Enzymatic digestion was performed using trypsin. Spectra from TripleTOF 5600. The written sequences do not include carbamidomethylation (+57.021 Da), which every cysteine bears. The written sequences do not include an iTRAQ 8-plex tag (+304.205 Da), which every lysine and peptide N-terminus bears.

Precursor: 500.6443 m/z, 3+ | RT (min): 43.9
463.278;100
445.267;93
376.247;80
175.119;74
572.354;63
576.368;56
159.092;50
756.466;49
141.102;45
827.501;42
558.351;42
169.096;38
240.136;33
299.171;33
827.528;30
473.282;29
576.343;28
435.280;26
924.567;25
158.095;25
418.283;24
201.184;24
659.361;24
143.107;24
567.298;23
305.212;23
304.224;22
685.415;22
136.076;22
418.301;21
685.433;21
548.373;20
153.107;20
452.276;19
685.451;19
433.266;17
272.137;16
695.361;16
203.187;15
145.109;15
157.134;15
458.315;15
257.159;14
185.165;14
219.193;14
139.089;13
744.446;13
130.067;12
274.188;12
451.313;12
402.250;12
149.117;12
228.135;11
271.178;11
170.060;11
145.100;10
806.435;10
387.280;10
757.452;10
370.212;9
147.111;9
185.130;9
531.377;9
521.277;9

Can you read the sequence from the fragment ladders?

In neutral form, the 3+ precursor at m/z 500.6443 has a mass of 1498.911 Da.

Here is the y series, read from the C-terminus and starting from water plus a proton (19.018):
y1 175.119: +156.101 = R
y2 274.188: +99.069 = V
y4 458.315: +184.127 = a gap that may be A + L/I (this step gives no order)
y5 572.354: +114.039 = N
y6 685.433: +113.079 = L/I
y7 756.466: +71.033 = A
y8 827.501: +71.035 = A
y9 924.567: +97.066 = P
End of the y ladder to MH+: 575.35 = a gap that may be D + R, after taking off the terminal +304.21 (this step gives no order)

b fragments, read from the N-terminus, starting with one proton (1.007):
b1 376.247: +375.240 = A with the terminal +304.21
b2 463.278: +87.031 = S
b3 576.368: +113.090 = L/I
b5 744.446: +168.078 = a gap that may be A + P (this step gives no order)

These steps get as far as ASLPAALN<gap 184.127>VR, leaving the gaps open. L = Leu or Ile.

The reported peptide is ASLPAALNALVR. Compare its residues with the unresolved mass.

184.127 = AL (calculated 184.121)
Its calculated mass is 1498.914 Da, and the precursor gives 1498.911.

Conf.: firm
Peaks accounted for: {"463.278": "b2+", "445.267": "b2-H2O+", "376.247": "b1+", "175.119": "y1+", "572.354": "y5+", "576.368": "b3+", "756.466": "y7+", "141.102": "int(PA-CO)", "827.501": "y8+", "558.351": "b3-H2O+", "169.096": "int(PA)", "240.136": "int(PAA)", "299.171": "int(ALN)", "435.280": "a2+", "924.567": "y9+", "158.095": "y1-NH3+", "305.212": "whole tag", "685.433": "y6+", "548.373": "a3+", "157.134": "int(AL-CO)", "458.315": "y4+", "257.159": "y2-NH3+", "744.446": "b5+", "274.188": "y2+", "228.135": "int(LN)", "185.130": "int(AL)"}